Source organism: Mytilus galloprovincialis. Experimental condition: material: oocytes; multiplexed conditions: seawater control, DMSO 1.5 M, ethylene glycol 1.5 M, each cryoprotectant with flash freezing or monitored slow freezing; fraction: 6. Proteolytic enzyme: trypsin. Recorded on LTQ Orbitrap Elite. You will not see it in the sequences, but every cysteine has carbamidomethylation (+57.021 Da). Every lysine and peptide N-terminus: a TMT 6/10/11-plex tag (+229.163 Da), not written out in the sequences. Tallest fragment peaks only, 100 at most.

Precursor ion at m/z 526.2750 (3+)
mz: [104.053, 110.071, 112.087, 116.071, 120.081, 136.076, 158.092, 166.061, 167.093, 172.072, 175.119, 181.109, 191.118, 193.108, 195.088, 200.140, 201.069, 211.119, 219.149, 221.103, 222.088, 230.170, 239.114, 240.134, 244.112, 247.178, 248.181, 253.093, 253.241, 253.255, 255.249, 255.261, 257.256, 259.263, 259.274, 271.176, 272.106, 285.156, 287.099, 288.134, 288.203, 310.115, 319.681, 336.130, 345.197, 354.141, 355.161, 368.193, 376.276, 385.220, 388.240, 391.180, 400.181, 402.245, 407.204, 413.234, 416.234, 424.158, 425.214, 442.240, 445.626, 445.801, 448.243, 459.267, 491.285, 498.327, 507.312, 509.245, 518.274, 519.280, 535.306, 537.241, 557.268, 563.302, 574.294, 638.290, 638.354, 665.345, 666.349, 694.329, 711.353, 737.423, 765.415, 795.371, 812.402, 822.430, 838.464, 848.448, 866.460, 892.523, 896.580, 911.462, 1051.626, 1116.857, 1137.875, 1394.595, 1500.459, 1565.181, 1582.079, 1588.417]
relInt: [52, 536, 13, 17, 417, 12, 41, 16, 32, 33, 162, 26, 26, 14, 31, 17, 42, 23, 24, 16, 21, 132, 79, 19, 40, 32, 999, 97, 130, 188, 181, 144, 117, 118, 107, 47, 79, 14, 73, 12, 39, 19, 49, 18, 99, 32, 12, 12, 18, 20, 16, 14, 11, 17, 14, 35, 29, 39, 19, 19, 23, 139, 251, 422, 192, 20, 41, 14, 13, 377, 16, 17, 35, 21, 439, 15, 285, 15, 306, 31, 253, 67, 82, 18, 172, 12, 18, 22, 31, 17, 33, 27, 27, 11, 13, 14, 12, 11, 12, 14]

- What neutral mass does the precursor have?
  By the relation M = (m/z − 1.00728) × 3, M is 1575.803 Da.

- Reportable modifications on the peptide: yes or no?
  No modification to report.

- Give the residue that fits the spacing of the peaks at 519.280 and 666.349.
  For a gap of 147.069, the match is phenylalanine (F), with residue mass 147.068.

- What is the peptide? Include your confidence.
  {"MSAFVTHDGNLR": "99%"}

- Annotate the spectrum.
  175.119 is y1, 288.203 is y2, 402.245 is y3, 459.267 is y4, 574.294 is y5, 711.353 is y6, 812.402 is y7, 911.462 is y8, 448.243 is b2, 519.280 is b3, 666.349 is b4, 765.415 is b5, 866.460 is b6, 158.092 is y1-17, 271.176 is y2-17, 385.220 is y3-17, 442.240 is y4-17, 557.268 is y5-17, 694.329 is y6-17, 795.371 is y7-17, 848.448 is b6-18, 491.285 is a3, 638.354 is a4, 737.423 is a5, 838.464 is a6, 172.072 is internal GN, 211.119 is internal TH-28, 221.103 is internal TH-18, 239.114 is internal TH, 253.093 is internal HD, 285.156 is internal GNL, 287.099 is internal DGN, 310.115 is internal HDG, 336.130 is internal THD-18, 354.141 is internal THD, 400.181 is internal DGNL, 424.158 is internal HDGN, 104.053 is imm(M), 110.071 is imm(H), 112.087 is imm(R-17), 120.081 is imm(F), 230.170 is intact tag

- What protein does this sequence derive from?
  Vitellinogen open beta-sheet domain-containing protein (MGAL_10B011716, A0A8B6HL13), residues 1551 to 1562; it is shared, with other genes numbering 1.